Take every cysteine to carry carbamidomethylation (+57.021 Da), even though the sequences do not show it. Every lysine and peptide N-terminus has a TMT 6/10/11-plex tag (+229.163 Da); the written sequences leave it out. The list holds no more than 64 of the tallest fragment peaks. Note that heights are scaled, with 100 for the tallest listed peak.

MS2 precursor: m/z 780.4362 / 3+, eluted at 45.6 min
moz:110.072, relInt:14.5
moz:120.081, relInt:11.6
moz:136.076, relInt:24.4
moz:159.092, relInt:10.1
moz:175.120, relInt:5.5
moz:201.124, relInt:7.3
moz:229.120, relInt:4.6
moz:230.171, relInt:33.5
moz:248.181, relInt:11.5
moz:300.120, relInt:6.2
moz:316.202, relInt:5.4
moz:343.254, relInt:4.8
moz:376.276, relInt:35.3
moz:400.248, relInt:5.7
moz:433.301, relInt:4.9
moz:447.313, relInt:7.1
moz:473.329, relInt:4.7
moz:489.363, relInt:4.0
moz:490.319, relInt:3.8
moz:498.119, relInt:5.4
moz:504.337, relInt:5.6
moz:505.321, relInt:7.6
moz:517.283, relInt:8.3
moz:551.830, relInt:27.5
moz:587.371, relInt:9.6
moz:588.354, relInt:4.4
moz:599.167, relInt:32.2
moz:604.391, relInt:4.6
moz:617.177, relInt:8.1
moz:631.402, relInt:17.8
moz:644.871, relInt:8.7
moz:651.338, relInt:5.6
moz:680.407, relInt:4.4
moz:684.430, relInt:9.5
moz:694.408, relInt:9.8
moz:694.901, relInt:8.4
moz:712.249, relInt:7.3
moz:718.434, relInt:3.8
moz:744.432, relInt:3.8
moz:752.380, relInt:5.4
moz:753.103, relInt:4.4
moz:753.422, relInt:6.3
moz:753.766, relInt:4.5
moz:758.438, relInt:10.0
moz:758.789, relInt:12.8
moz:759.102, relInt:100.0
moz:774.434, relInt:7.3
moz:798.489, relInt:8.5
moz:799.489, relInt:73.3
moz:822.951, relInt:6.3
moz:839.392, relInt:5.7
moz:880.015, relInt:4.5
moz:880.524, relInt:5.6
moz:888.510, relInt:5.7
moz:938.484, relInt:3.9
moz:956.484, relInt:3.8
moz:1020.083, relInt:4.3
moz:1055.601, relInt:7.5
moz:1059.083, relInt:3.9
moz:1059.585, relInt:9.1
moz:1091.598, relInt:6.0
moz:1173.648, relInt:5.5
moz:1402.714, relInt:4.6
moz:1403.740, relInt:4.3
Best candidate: ATDLKDWVQETM[+15.9949]AK, 99%
PTMs: oxidation on M12
Cleavages seen: 8 of 13
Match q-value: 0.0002
Source protein: Haptoglobin (Hp, P06866)
Protein positions: 333-346
Protein's organism: Rattus norvegicus
Observed mass: 2338.287 Da
Stretches of unproven order: A1-D3, L4-D6, T11-M12
Identified fragments: y1 (376.276), y2 (447.313), b3 (517.283), b6++ (551.830), b7++ (644.871), b8++ (694.408), b9++ (758.438), b10++ (822.951), y4-CH4SO (631.402), y8-CH4SO (1173.648), b12-NH3++ (938.484), p-CH4SO+++ (759.102), p-H2O+++ (774.434), immonium W (159.092), cleaved tag (230.171)

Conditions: Sample: Rattus norvegicus. Recorded for this sample: material: adenohypophysis; multiplexed conditions: negative control and GnRH (gonadorelin) treated. Proteolysis: trypsin. Instrument and fragmentation method: Q Exactive HF, HCD.